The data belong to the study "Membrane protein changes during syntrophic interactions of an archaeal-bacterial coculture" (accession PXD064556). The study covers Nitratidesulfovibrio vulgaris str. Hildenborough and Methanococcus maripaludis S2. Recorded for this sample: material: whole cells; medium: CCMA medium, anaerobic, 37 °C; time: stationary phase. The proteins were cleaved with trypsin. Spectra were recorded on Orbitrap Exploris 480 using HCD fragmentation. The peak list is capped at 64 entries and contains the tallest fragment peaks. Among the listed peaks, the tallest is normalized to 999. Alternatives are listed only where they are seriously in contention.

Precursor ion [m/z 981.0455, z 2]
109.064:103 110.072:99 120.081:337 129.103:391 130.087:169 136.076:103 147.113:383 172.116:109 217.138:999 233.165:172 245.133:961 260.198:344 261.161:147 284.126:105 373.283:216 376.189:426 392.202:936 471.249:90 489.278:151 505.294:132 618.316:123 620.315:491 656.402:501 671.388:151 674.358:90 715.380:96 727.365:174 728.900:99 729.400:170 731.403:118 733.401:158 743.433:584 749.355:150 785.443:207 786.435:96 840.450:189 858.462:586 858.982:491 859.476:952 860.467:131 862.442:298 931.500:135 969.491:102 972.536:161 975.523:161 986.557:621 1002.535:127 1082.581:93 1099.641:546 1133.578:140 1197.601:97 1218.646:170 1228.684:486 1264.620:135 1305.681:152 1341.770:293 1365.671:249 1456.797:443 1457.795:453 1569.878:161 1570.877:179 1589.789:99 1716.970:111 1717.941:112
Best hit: MIFLDLELKDSPGELLK [99%]
Molecular formula: C90H149N19O27S; Calculated mass: 1960.0591 Da; Mass error: +8.8 ppm; Cleavages seen: 13 of 16; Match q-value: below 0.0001; Protein: Amino acid-binding ACT (MMP1701, Q6LWK8); Organism: Methanococcus maripaludis; Observed mass: 1960.076 Da; Order taken from the database: M1-I2, P12-E14
Peak annotations: 120.081: immonium F; 129.103: y_1-H2O; 130.087: y_1-NH3; 147.113: y_1; 217.138: a_2; 233.165: internal IF-CO; 245.133: b_2; 260.198: y_2; 261.161: internal IF; 284.126: internal PGE; 373.283: y_3; 376.189: internal FLD; 392.202: b_3; 471.249: internal LDLE; 620.315: b_5; 656.402: y_6; 671.388: y_12 2+; 728.900: y_13 2+; 729.400: y_13 2+ isotope; 733.401: b_6; 743.433: y_7; 785.443: y_14 2+; 840.450: y_8-H2O; 858.462: y_8; 858.982: y_15 2+; 859.476: y_15 2+ isotope; 862.442: b_7; 972.536: parent-NH3 2+; 975.523: b_8; 986.557: y_9; 1099.641: y_10; 1218.646: b_10; 1228.684: y_11; 1305.681: b_11; 1341.770: y_12; 1456.797: y_13; 1457.795: y_13 isotope; 1569.878: y_14; 1570.877: y_14 isotope
Likely interfering peptide: GSLLNITMMAASVGQQSVR (2+), giving 489.278: y_4; 674.358: y_6; 860.467: y_8; 931.500: y_9; 1002.535: y_10; 1133.578: y_11; 1264.620: y_12; 1365.671: y_13